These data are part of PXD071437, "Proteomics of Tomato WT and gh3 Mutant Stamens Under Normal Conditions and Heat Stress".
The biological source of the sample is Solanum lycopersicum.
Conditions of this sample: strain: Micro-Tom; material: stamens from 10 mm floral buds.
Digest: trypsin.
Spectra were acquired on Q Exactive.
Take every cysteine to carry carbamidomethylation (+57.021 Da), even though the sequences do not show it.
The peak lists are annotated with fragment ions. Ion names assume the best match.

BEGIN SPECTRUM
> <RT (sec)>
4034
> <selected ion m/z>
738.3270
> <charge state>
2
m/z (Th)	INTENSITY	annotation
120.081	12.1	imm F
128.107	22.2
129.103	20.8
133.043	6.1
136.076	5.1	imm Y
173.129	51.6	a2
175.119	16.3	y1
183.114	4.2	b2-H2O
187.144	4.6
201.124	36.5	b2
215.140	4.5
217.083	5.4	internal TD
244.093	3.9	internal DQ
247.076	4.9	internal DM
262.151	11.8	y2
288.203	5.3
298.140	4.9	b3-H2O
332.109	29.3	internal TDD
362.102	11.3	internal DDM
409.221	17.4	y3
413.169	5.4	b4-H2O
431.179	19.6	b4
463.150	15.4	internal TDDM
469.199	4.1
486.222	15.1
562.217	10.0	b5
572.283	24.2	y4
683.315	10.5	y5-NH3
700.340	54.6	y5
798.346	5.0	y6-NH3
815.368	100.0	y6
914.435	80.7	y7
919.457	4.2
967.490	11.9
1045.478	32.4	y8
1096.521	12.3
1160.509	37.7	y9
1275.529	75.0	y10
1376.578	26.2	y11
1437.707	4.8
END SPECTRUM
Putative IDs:
1. VTDDMVDQYFSR (prob. 99%)
Theoretical neutral mass: 1474.6398 Da; Mass error: -0.3 ppm; Share of listed intensity explained: 86%; Protein's organism: Solanum lycopersicum; Neutral mass: 1474.639 Da; Order not shown by the fragments: none